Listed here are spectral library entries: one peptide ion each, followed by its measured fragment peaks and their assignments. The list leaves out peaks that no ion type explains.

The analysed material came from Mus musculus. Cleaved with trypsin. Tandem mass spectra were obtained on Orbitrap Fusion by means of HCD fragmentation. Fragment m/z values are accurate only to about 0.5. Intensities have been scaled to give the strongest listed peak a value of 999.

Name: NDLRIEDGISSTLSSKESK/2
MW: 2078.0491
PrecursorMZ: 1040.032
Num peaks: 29
129.1 94 y1-H2O
216.2 33 y2-H2O
234.2 20 y2
345.1 35 y3-H2O
363.2 38 y3
491.3 55 y4
499.3 37 b4
578.3 43 y5
612.4 21 b5
665.4 76 y6
666.3 23 y6 13C
741.4 49 b6
778.5 43 y7
856.5 314 b7
857.5 83 b7 13C
861.6 44 y8-H2O
916.8 119 y17-H2O(2+)
923.8 301 b17(2+)
925.7 999 y17(2+)
1026.6 141 b9
1031.3 639 precursor-H2O(2+)
1113.6 38 b10
1223.7 266 y12
1224.7 60 y12 13C
1301.7 65 b12
1302.8 50 b12 13C
1338.7 28 y13
1414.8 54 b13
1415.7 17 b13 13C
Probability correct: 99%